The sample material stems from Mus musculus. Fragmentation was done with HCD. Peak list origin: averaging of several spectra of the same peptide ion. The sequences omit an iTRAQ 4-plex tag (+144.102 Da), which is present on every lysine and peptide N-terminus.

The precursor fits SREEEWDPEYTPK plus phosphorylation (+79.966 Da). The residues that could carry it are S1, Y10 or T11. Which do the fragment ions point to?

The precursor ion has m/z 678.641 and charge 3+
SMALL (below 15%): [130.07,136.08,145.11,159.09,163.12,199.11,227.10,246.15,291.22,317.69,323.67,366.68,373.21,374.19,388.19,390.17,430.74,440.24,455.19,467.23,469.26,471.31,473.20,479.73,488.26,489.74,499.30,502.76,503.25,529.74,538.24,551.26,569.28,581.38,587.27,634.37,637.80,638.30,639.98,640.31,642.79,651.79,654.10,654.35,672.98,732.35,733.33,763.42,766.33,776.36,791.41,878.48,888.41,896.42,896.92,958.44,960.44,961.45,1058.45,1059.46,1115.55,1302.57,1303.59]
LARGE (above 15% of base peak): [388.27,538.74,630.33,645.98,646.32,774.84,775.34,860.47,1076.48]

T11 carries the modification: SREEEWDPEYT[Phospho]PK. It is T11, and not Y10, that fits y3 at 569.28 and b10++ at 733.33. y6++ at 479.73, b7++ at 538.74 and b7 at 1076.48 can be explained by T11 but not by S1.

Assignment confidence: 99%
Identified fragments: 136.08 -> immonium Y | 145.11 -> intact tag | 159.09 -> immonium W | 199.11 -> internal-PE-CO | 227.10 -> internal-PE | 291.22 -> y1 | 317.69 -> y4-H3PO4++ | 323.67 -> b4++ | 366.68 -> y4++ | 388.19 -> b5++ | 388.27 -> y2 | 390.17 -> internal-PEY | 430.74 -> y6-H3PO4++ | 471.31 -> y3-H3PO4 | 479.73 -> y6++ | 488.26 -> y7-H3PO4++ | 529.74 -> b7-H2O++ | 538.74 -> b7++ | 569.28 -> y3 | 587.27 -> b8++ | 634.37 -> y4-H3PO4 | 642.79 -> b9-H2O++ | 645.98 -> precursor-H3PO4+++ | 646.32 -> precursor-H3PO4+++ isotope | 651.79 -> b9++ | 732.35 -> y4 | 733.33 -> b10++ | 763.42 -> y5-H3PO4 | 774.84 -> b11-H3PO4++ | 775.34 -> b11-H3PO4++ isotope | 860.47 -> y6-H3PO4 | 958.44 -> y6 | 961.45 -> b6 | 1059.46 -> b7-NH3 | 1076.48 -> b7 | 1302.57 -> b9 | 1303.59 -> b9 isotope